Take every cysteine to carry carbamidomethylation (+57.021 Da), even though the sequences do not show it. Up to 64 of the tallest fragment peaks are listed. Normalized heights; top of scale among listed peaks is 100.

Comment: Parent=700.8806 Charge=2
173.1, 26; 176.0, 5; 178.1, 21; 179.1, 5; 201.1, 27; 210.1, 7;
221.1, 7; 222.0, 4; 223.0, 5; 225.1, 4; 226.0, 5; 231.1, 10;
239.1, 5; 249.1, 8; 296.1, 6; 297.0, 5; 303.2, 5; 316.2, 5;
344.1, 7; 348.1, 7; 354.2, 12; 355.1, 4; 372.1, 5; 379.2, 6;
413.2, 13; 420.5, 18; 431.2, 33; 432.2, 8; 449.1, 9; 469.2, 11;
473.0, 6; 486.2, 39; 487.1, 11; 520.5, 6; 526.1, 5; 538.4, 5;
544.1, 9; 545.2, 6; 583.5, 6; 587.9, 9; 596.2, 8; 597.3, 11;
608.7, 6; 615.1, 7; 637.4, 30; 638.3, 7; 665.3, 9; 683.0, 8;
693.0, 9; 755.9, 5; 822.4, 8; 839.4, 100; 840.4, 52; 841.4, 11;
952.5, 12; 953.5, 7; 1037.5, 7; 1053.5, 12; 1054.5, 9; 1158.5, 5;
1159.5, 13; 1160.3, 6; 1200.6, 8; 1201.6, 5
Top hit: SIFTLPQQPNQK (99%)
Modifications: none
Share of listed intensity explained: 54%
Protein's organism: Homo sapiens
Peaks accounted for: 486.2 y4; 839.4 y7; 420.5 y7^2; 952.5 y8; 1053.5 y9; 1200.6 y10; 201.1 b2; 348.1 b3; 449.1 b4; 469.2 y4-NH3; 597.3 y5-NH3; 822.4 y7-NH3; 431.2 b4-H2O; 173.1 a2; 487.1 y4 iso1; 840.4 y7 iso1; 953.5 y8 iso1; 1054.5 y9 iso1; 1201.6 y10 iso1

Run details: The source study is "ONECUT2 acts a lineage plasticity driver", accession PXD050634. Organism(s): Homo sapiens. Sample conditions: treatment: Myc-Trap pull-down (bait ONECUT2-myc); extract: Myc-Trap immunoprecipitate, in-gel tryptic digest. Proteins were digested with trypsin. The instrument was Orbitrap Fusion Lumos. Fragment masses are of low resolution, good to about 0.5 m/z.